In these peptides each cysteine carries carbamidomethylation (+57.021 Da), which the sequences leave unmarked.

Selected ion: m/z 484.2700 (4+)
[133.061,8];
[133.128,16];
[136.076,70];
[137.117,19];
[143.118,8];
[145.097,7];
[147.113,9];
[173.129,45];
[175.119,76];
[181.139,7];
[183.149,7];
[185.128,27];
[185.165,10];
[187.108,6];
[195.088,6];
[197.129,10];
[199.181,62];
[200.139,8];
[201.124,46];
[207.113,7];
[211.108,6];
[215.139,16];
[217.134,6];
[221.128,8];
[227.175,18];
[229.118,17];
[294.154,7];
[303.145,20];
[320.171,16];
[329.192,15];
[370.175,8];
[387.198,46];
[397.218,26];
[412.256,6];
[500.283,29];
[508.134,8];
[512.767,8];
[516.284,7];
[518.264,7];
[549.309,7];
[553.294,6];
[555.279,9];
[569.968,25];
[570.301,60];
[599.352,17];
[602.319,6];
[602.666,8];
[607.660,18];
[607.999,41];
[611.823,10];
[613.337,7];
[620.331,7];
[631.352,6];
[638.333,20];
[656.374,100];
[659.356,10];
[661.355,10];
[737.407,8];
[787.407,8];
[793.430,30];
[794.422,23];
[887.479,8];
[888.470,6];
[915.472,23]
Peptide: LLYRPLEQQHGVIPDR
Posterior probability: 99%
Mods: none
Error: -1.3 ppm
Share of listed intensity explained: 47%
Protein: 5'-3' exoribonuclease 1 (XRN1, Q8IZH2)
Position in protein: 1084-1099
Neutral mass: 1933.051 Da
Fragment ions: 136.076: imm Y, 175.119: y1, 195.088: int HG, 199.181: a2, 227.175: b2, 294.154: int HGV, 320.171: int YR, 370.175: y3-NH3, 387.198: y3, 397.218: y7++, 500.283: y4, 569.968: y14+++, 599.352: y5, 607.660: y15+++, 656.374: y6, 659.356: b11-H2O++, 793.430: y7

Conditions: Sample source (organism): Homo sapiens. Conditions of this sample: material: cultured cells; fraction: HILIC fraction 9. The peptide ions were fragmented by HCD.